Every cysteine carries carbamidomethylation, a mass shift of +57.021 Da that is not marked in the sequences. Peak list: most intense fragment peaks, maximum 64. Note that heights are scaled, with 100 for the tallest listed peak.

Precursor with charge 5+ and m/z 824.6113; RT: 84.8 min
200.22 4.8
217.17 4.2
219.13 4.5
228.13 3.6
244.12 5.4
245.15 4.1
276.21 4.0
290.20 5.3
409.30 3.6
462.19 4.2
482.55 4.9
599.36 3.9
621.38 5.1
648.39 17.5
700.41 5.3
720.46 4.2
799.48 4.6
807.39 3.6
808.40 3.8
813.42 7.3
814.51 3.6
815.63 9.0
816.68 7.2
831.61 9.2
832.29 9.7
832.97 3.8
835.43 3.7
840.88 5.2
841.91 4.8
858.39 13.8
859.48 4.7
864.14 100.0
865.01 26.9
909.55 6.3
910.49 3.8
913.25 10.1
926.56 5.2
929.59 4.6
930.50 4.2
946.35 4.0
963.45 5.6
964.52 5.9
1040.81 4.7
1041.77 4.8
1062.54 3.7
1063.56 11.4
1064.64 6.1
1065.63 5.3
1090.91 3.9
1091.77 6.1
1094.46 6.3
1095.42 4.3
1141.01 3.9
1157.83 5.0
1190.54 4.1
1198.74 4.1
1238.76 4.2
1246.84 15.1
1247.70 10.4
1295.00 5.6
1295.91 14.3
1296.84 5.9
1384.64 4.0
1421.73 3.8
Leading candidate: FSKEEVDQMFAAFPPDVTGNLDYKNLVHIITHGEEK (prob. 99%)
Modifications: none
Elemental formula: C186H280N46O58S
Error: +2.6 ppm
Share of listed intensity explained: 48%
Bonds covered: 15 of 35
Protein match: Myosin regulatory light chain 2, ventricular/cardiac muscle isoform (MYL2, P10916)
Position in protein: 130-165
Protein's organism: Homo sapiens
Precursor neutral mass: 4118.020 Da
Residues whose order the peaks leave open: F1-S2, K3-V6, F10-A12, P15-V27, G33-E34, E35-K36
Assignments: 864.14 y23+++, 1246.84 y22++, 1295.91 y34+++, 1063.56 y9, 913.25 y24+++, 831.61 y22+++, 813.42 y7, 909.55 y8-NH3, 1094.46 b9, 1064.64 y9 isotope, 963.45 b8, 700.41 y6, 926.56 y8, 1095.42 b9 isotope, 217.17 b2-H2O, 720.46 b6, 462.19 y4, 276.21 y2, 599.36 y5, 910.49 y8-NH3 isotope, 835.43 b7, 807.39 a7

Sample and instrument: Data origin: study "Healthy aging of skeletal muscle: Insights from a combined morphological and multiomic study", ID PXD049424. The sample is from Homo sapiens. The digest was prepared with trypsin. The measurements used Orbitrap Fusion Lumos as the mass spectrometer and HCD for fragmentation. Fragment masses are of low resolution, good to about 0.5 m/z.